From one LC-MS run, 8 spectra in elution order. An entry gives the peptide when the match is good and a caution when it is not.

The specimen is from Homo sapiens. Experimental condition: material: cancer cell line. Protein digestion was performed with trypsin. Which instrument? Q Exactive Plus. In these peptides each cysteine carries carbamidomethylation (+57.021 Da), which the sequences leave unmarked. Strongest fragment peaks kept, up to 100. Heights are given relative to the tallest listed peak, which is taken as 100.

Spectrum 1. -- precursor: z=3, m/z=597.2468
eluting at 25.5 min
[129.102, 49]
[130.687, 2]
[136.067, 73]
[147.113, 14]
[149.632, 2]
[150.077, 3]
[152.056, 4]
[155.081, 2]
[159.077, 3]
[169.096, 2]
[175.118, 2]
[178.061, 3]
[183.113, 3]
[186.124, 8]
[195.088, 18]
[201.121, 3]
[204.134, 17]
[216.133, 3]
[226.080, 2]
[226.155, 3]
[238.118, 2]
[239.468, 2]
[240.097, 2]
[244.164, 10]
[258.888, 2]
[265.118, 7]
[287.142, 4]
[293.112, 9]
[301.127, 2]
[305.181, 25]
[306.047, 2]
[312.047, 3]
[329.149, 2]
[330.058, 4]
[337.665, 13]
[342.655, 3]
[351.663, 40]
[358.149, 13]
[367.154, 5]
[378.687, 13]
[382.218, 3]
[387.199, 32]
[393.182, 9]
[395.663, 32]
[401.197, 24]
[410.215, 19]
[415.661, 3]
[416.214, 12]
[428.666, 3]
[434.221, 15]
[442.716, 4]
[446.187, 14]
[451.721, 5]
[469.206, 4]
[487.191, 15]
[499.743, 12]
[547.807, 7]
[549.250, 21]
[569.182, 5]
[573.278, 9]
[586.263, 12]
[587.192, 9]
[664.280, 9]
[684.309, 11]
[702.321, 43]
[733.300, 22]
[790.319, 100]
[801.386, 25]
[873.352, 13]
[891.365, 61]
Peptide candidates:
1) SKGHYEVTGS[Phospho]DDETGK: 99%
Theoretical neutral mass: 1788.7204 Da | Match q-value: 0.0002 | Species: Homo sapiens | Stretches of unproven order: S1-K2, G3-H4, G9-S10
Peak assignments: y1-H2O+ 129.10; y1+ 147.11; internal TG 159.08; internal VT-H2O 183.11; y2-H2O+ 186.12; internal GH 195.09; internal VT 201.12; y2+ 204.13; b2+ 216.13; internal YE-CO 265.12; b5++ 287.14; internal YE 293.11; internal HY 301.13; y3+ 305.18; b6-H2O++ 342.66; b6++ 351.66; internal GHY 358.15; y7-H3PO4++ 367.15; a4+ 382.22; y8-H3PO4++ 395.66; b7++ 401.20; b4+ 410.22; y4-H2O+ 416.21; y4+ 434.22; b8-H2O++ 442.72; y9-H3PO4++ 446.19; b8++ 451.72; internal GHYE 487.19; y5+ 549.25; b5+ 573.28; y6+ 664.28; b6-H2O+ 684.31; b6+ 702.32; y7-H3PO4+ 733.30; y8-H3PO4+ 790.32; b7+ 801.39; y9-H3PO4+ 891.37

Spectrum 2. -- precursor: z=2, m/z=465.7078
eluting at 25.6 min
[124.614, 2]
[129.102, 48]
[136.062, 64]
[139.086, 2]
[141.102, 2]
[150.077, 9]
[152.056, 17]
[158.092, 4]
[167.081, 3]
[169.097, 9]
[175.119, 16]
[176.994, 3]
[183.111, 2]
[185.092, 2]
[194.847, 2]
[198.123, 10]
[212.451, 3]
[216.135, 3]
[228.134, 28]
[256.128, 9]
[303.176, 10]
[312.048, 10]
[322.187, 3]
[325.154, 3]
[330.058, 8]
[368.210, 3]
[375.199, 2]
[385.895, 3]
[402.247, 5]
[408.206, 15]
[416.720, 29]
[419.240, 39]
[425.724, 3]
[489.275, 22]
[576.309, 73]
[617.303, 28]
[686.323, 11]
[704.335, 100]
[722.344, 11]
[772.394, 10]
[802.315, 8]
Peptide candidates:
1) KSES[Phospho]PFR: 98%
Theoretical neutral mass: 929.4008 Da | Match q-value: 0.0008 | Species: Homo sapiens | Stretches of unproven order: E3-S4
Peak assignments: y1-NH3+ 158.09; y1+ 175.12; b2-H2O+ 198.12; b2+ 216.14; b5-H3PO4++ 256.13; y2+ 322.19; precursor-H3PO4++ 416.72; y3+ 419.24; y5-H3PO4+ 617.30; y6-H3PO4+ 704.34; y6+ 802.32

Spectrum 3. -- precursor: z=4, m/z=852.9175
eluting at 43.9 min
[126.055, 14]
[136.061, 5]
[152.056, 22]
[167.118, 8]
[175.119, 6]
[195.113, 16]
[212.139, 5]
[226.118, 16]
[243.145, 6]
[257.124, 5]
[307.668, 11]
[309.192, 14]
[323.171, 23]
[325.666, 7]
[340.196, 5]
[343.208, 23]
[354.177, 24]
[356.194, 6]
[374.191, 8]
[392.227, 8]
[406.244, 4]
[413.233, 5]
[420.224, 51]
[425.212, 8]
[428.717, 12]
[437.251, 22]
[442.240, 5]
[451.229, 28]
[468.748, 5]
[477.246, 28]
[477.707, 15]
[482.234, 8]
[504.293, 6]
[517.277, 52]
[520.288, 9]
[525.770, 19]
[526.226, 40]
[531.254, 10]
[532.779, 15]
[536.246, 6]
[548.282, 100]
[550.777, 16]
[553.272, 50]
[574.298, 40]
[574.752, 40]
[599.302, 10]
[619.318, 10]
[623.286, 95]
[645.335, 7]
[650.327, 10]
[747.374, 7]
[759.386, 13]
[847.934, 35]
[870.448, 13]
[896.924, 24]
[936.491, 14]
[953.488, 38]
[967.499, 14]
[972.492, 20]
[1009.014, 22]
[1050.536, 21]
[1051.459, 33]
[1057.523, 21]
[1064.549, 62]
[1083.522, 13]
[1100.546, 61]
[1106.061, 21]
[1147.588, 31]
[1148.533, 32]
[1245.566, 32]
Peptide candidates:
1) APQQQPPPQQPPPPQPPPQQPPPPPSYS[Phospho]PAR: 80%
2) APQQQPPPQQPPPPQPPPQQPPPPPS[Phospho]YSPAR: 20%
These differ only in where the modification sits.
Species: Homo sapiens
Peak assignments, taking the likeliest candidate: internal PP-CO 167.12; y1+ 175.12; internal PP 195.11; internal PQ 226.12; internal QQ 257.12; internal QPP 323.17; y3+ 343.21; internal PQQ 354.18; internal QPPP 420.22; b4+ 425.21; y8-H3PO4++ 428.72; internal QQPP 451.23; y9-H3PO4++ 477.25; y8++ 477.71; internal PQQQ 482.23; internal PPPPQ 517.28; y10-H3PO4++ 525.77; b5-NH3+ 536.25; internal PPPQQ 548.28; b5+ 553.27; y11-H3PO4++ 574.30; y11++ 623.29; internal PPPQQP 645.34; b6+ 650.33; b7+ 747.37; y16-H3PO4++ 847.93; y16++ 896.92; y9-H3PO4+ 953.49; b9+ 972.49; y19-H3PO4++ 1009.01; y10-H3PO4+ 1050.54; y9+ 1051.46; b10-NH3+ 1083.52; b10+ 1100.55; y21-H3PO4++ 1106.06; y11-H3PO4+ 1147.59; y11+ 1245.57

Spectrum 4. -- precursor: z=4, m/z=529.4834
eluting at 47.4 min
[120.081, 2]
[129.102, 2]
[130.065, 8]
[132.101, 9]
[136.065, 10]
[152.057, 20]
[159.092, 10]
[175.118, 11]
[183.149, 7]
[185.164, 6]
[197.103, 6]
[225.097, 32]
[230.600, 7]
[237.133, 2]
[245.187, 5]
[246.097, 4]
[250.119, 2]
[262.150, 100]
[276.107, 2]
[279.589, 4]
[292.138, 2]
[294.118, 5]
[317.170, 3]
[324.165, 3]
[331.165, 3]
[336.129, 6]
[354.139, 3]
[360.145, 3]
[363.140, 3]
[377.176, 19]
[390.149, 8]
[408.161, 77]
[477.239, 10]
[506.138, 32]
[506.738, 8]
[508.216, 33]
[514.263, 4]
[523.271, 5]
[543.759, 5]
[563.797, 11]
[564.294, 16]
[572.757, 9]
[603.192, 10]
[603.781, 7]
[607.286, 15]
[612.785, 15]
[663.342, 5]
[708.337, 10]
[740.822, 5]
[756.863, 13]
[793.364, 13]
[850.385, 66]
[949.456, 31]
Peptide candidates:
1) HSS[Phospho]NPPLESHVGWVMDSR: 95%
2) HS[Phospho]SNPPLESHVGWVMDSR: 5%
These differ only in where the modification sits.
Theoretical neutral mass: 2113.9041 Da | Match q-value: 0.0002 | Species: Homo sapiens | Stretches of unproven order: H1-S2, S3-N4, L7-S9
Peak assignments, taking the likeliest candidate: immonium W 159.09; y1+ 175.12; a2+ 197.10; b2+ 225.10; internal HV 237.13; y4-NH3++ 246.10; y2+ 262.15; b3-H3PO4+ 294.12; internal SHV 324.17; internal ESH-H2O 336.13; internal ESH 354.14; y3+ 377.18; b4-H3PO4+ 408.16; b4+ 506.14; y4+ 508.22; y9++ 543.76; b5+ 603.19; y5+ 607.29; b12-H3PO4++ 612.79; internal PLESHV 663.34; y12++ 708.34; y13++ 756.86; y6+ 793.36; y7+ 850.39; y8+ 949.46

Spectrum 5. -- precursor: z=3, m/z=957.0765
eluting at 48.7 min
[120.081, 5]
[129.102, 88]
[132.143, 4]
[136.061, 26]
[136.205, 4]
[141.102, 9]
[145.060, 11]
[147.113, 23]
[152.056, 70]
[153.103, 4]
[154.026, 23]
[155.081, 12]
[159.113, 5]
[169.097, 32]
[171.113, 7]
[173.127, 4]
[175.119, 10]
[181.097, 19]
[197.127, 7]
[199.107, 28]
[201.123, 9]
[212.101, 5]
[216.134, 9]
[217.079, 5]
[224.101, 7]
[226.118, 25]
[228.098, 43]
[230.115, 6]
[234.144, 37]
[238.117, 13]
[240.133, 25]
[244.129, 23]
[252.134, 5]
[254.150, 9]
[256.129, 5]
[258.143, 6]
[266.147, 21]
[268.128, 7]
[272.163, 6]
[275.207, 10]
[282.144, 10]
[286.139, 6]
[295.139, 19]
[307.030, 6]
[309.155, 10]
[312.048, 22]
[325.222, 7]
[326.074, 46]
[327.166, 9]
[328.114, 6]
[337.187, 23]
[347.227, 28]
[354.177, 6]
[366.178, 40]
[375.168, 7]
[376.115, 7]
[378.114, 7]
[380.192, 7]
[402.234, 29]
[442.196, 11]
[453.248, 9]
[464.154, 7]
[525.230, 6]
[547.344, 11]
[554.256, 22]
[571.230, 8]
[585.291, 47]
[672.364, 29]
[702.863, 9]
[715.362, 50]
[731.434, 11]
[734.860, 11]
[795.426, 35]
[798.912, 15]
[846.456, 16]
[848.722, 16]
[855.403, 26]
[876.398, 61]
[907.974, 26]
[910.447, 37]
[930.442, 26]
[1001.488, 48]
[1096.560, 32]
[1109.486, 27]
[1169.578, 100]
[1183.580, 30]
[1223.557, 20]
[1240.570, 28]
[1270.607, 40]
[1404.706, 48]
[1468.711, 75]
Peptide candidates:
1) SGT[Phospho]PTQDEMMDKPTSSSVDTM[Oxidation]SLLSK: 90%
2) S[Phospho]GTPTQDEMMDKPTSSSVDTM[Oxidation]SLLSK: 5%
These differ only in where the modification sits.
Theoretical neutral mass: 2868.2116 Da | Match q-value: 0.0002 | Species: Homo sapiens | Stretches of unproven order: S1-G2, P4-Q6, D7-D11, P13-T14, S17-V18, T20-M21, S22-L23
Peak assignments, taking the likeliest candidate: y1-H2O+ 129.10; b2+ 145.06; y1+ 147.11; y2-H2O+ 216.13; b3-H3PO4+ 228.10; y2+ 234.14; internal PTS-H2O 268.13; internal PTS 286.14; internal PTQ-H2O 309.16; b3+ 326.07; internal PTQ 327.17; y3+ 347.23; internal MDK 375.17; internal DEM 376.12; internal MMD 378.11; y5+ 547.34; b6-H3PO4+ 554.26; internal PTQDE 571.23; y14-CH4SO++ 702.86; y14++ 734.86; y7+ 795.43; y15++ 798.91; y8-CH4SO+ 846.46; y23+++ 848.72; y8+ 910.45; y10+ 1096.56; y20++ 1109.49; y11+ 1183.58; y12+ 1270.61; y14+ 1468.71

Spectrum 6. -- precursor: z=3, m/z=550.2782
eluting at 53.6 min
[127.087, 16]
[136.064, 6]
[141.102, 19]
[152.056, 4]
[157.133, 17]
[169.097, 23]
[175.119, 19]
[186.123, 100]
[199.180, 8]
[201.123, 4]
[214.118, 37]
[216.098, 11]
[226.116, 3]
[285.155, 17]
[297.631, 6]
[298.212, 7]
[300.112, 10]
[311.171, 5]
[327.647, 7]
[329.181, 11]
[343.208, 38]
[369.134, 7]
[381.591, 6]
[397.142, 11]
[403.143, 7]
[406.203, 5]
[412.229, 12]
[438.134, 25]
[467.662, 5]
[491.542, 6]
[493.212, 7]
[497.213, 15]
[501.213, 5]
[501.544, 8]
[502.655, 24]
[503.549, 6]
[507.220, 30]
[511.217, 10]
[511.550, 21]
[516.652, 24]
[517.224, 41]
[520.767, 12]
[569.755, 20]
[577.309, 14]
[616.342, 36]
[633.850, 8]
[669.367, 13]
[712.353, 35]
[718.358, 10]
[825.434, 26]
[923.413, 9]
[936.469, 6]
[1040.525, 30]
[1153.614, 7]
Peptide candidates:
1) NVALLSQLYHS[Phospho]PAR: 99%
Theoretical neutral mass: 1647.8134 Da | Species: Homo sapiens | Stretches of unproven order: N1-V2, S6-Q7, L8-S11, P12-A13
Peak assignments: internal PA-CO 141.10; internal PA 169.10; y1+ 175.12; a2+ 186.12; internal LS 201.12; b2+ 214.12; internal SQ 216.10; b3+ 285.16; internal ALL 298.21; internal LSQ-H2O 311.17; internal LSQ 329.18; y3+ 343.21; y4-H3PO4+ 412.23; y9-H3PO4++ 520.77; y9++ 569.76; y10-H3PO4++ 577.31; y11-H3PO4++ 633.85; y12-H3PO4++ 669.37; y6-H3PO4+ 712.35; y12++ 718.36; y7-H3PO4+ 825.43; y7+ 923.41; y9-H3PO4+ 1040.53; y10-H3PO4+ 1153.61

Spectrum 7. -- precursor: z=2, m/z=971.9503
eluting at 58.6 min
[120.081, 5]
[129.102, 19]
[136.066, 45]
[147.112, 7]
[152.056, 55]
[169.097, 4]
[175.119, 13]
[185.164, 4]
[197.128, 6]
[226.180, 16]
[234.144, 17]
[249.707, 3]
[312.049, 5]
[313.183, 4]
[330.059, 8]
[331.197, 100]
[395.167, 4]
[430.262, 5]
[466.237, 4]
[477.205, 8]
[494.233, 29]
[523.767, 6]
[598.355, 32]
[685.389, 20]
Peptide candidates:
1) GGTS[Phospho]QVGS[Phospho]PTLLSPAVPSK: 25%
2) GGTSQVGS[Phospho]PT[Phospho]LLSPAVPSK: 20%
3) GGT[Phospho]SQVGS[Phospho]PTLLSPAVPSK: 10%
4) GGTSQVGS[Phospho]PTLLS[Phospho]PAVPSK: 10%
These differ only in where the modification sits.
Peak assignments, taking the likeliest candidate: y1-H2O+ 129.10; y1+ 147.11; internal PA 169.10; internal VP 197.13; y2+ 234.14; y3-H2O+ 313.18; y3+ 331.20; y4+ 430.26; y6+ 598.36; y7+ 685.39

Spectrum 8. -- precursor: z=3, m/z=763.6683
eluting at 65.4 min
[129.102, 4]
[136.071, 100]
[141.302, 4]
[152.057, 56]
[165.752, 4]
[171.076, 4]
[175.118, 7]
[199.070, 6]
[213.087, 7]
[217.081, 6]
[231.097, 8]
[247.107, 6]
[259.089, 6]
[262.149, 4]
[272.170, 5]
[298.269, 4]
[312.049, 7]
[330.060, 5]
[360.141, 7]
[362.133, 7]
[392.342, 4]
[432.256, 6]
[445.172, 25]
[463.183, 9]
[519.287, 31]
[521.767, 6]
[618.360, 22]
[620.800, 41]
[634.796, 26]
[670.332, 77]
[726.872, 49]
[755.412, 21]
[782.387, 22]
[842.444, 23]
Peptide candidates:
1) ESYTEEIVS[Phospho]EAESHVSGISR: 99%
Theoretical neutral mass: 2287.9846 Da | Species: Homo sapiens | Stretches of unproven order: E1-S2, Y3-E10, A11-E12, G17-I18
Peak assignments: y1+ 175.12; b2-H2O+ 199.07; internal TE-H2O 213.09; b2+ 217.08; internal TE 231.10; y2+ 262.15; internal TEE 360.14; b3-H2O+ 362.13; y4+ 432.26; b4-H2O+ 463.18; y5+ 519.29; y10++ 521.77; y6+ 618.36; y12-H3PO4++ 620.80; y13-H3PO4++ 670.33; y14-H3PO4++ 726.87; y7+ 755.41; y8+ 842.44